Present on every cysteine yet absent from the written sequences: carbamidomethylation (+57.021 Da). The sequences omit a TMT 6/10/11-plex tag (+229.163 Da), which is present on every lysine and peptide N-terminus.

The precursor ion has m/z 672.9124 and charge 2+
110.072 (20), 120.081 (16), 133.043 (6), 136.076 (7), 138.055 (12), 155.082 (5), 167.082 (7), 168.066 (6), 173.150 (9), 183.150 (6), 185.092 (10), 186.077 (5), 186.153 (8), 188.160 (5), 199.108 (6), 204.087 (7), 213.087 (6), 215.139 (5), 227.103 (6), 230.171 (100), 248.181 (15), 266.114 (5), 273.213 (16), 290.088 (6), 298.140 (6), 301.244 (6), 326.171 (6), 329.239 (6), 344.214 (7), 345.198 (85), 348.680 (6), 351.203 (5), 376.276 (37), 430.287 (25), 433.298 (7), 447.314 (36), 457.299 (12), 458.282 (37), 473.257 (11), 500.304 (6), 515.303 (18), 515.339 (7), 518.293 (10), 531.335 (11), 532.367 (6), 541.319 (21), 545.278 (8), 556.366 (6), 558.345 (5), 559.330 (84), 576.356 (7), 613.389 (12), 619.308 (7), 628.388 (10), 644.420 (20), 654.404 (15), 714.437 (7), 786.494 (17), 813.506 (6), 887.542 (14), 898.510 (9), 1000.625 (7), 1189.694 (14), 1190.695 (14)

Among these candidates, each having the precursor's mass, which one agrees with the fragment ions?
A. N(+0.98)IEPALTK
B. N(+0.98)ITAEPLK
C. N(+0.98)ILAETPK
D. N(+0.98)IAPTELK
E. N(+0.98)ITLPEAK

N(+0.98)ITLPEAK, option E.

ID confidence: confident
Peak labels:
199.108 internal-PE-CO
215.139 internal-IT
227.103 internal-PE
230.171 whole tag
298.140 internal-PEA
345.198 b1
376.276 y1
430.287 a2
447.314 y2
458.282 b2
531.335 a3
541.319 b3-H2O
558.345 y3-H2O
559.330 b3
576.356 y3
654.404 b4-H2O
786.494 y5
887.542 y6
898.510 b6
1000.625 y7